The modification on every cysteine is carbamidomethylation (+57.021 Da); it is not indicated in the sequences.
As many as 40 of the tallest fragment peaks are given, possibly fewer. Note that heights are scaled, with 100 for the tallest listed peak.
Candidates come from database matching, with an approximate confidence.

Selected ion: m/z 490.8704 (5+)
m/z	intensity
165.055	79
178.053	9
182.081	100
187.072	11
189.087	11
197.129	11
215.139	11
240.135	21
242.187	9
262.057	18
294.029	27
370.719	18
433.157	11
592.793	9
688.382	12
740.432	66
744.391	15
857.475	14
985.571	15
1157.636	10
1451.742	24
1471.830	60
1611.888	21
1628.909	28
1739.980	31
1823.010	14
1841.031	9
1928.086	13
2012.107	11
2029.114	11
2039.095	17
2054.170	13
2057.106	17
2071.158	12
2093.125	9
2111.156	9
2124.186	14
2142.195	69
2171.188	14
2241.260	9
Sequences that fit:
1. AGEKKTEIKQVRNEKTSELVY	fairly confident
Precursor mass error: -0.8 ppm
Explained intensity: 30%
Organism: Caenorhabditis elegans
Interpreted peaks:
- 182.081: y1
- 744.391: b7
- 857.475: b8
- 985.571: b9
- 1611.888: b14
- 1739.980: b15
- 1823.010: b16-H2O
- 1841.031: b16
- 2029.114: a18
- 2039.095: b18-H2O
- 2057.106: b18

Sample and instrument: Sample from Caenorhabditis elegans. The proteins had been digested by chymotrypsin.